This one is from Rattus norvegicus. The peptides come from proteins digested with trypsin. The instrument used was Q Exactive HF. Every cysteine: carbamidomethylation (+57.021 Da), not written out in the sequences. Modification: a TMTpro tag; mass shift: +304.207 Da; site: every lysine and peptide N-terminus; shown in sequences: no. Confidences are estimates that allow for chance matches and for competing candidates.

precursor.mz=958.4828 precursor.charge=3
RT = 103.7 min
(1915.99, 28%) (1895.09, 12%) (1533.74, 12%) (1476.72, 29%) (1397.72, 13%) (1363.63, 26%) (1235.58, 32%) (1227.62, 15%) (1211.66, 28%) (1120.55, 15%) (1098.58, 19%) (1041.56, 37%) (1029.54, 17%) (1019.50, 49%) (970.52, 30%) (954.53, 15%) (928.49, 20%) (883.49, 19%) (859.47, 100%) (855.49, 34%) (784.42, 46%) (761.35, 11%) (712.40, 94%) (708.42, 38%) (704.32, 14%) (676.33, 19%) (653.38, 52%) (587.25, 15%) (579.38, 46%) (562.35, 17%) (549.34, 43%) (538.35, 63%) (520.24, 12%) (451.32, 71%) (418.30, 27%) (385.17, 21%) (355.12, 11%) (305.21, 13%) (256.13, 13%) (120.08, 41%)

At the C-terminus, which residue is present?
Lysine (K)

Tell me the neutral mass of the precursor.
M = (m/z − 1.00728) × 3 = 2872.427 Da.

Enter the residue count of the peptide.
Number of residues: 18.

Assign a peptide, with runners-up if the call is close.
  LMYFCTDQLGLEQDFEQK 0.99

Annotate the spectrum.
451.32 is y1 | 579.38 is y2 | 708.42 is y3 | 855.49 is y4 | 970.52 is y5 | 1098.58 is y6 | 1227.62 is y7 | 1397.72 is y9 | 418.30 is b1 | 549.34 is b2 | 712.40 is b3 | 859.47 is b4 | 1019.50 is b5 | 1120.55 is b6 | 1235.58 is b7 | 1363.63 is b8 | 1476.72 is b9 | 1533.74 is b10 | 562.35 is y2-17 | 120.08 is imm. F | 305.21 is intact tag